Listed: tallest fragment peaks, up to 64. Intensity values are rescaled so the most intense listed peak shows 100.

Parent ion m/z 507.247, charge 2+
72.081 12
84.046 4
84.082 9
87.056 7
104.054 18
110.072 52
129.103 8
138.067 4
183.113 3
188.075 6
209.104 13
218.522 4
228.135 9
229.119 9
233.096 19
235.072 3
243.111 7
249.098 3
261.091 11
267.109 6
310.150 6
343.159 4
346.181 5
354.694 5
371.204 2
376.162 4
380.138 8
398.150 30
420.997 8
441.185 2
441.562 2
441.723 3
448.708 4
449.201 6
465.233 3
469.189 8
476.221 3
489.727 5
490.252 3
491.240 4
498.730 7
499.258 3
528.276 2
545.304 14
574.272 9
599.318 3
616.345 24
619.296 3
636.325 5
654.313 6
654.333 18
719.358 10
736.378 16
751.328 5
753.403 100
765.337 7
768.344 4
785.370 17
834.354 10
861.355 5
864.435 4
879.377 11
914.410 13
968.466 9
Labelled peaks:
72.081  immonium V
84.046  immonium E-H2O
84.082  immonium K-NH3
87.056  immonium N
104.054  immonium M
110.072  immonium H
209.104  internal-HA
228.135  y2-H2O
229.119  y2-NH3
233.096  a2
243.111  internal-NQ
249.098  internal-EH-H2O
261.091  b2
267.109  internal-EH
343.159  y3-NH3
371.204  internal-KNQ
376.162  b7-NH3(2+)
380.138  b3-H2O
398.150  b3
441.723  y8(2+)
448.708  b8(2+)
469.189  b4
498.730  precursor-NH3(2+)
528.276  y5-NH3
545.304  y5
599.318  y6-NH3
616.345  y6
654.313  b6
736.378  y7-NH3
751.328  b7-NH3
753.403  y7
768.344  b7
864.435  y8-H2O
879.377  b8-NH3
Candidate peptides:
  MEHAGKNQV (high)
Explained intensity: 70%
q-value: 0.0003
Neutral mass: 1012.479 Da

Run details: Sample from Homo sapiens. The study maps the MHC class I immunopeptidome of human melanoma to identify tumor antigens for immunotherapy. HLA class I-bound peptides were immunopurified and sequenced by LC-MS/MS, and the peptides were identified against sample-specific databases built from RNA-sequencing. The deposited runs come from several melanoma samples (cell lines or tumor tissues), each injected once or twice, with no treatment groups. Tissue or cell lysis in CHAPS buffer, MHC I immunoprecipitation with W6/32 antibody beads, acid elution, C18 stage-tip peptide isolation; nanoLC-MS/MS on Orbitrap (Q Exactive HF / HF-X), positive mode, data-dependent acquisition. Recorded for this sample: extract: MHC class I immunoprecipitated peptides. The peptides went into the measurement without being digested by a protease.